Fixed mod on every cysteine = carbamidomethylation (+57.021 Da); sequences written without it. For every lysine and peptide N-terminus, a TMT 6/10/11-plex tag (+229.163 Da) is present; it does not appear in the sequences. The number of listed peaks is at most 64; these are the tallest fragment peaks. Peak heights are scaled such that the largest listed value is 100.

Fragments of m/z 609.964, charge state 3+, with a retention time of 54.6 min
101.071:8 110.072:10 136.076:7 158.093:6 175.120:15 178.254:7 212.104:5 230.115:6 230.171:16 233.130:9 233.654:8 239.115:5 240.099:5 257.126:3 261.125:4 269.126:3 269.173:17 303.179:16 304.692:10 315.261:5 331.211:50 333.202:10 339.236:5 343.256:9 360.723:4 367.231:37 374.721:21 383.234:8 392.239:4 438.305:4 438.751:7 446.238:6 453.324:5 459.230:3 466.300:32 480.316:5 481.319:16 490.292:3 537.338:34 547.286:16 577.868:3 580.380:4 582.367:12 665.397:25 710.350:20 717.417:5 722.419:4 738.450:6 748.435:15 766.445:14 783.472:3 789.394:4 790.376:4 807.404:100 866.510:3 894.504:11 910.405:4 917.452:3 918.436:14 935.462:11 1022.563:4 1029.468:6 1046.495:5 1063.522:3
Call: LM[+15.9949]YQHSQGYGDQR
ID confidence: 90%
Close rivals: none close
Molecular formula: C75[13C]4H119N22[15N]O25S | Monoisotopic mass: 1826.8573 Da | Explained intensity: 15% | Cleavages seen: 5 of 12 | Protein match: Urocanate reductase (Dhaf_0574, B8FUZ4) | Taxon: Desulfitobacterium hafniense | Residues whose order the peaks leave open: Y3-H5, S6-D11
Fragment ions: imm Q at 101.071, imm H at 110.072, imm Y at 136.076, y1-NH3 at 158.093, y1 at 175.120, cleaved tag at 230.171, y2 at 303.179, a1 at 315.261, b1 at 343.256, b2 at 490.292, b4-CH4SO at 717.417, y8 at 910.405

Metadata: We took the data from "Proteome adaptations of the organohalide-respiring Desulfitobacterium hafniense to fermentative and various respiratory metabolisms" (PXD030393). organism=Desulfitobacterium hafniense DCB-2. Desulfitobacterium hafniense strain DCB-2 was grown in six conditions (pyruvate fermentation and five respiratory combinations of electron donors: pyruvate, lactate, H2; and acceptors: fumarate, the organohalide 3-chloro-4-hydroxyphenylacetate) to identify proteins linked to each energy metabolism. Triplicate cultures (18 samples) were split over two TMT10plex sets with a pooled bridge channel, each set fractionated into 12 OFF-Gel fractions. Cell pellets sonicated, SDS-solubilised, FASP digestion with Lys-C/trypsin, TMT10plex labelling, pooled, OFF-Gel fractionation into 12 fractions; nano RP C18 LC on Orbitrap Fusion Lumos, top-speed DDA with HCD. Conditions of this sample: strain: DCB-2; material: cells; extract: OFF-Gel peptide fraction; fraction: 09. Peptides were generated by digestion with trypsin. Spectra were acquired by HCD fragmentation; the instrument was Orbitrap Fusion Lumos.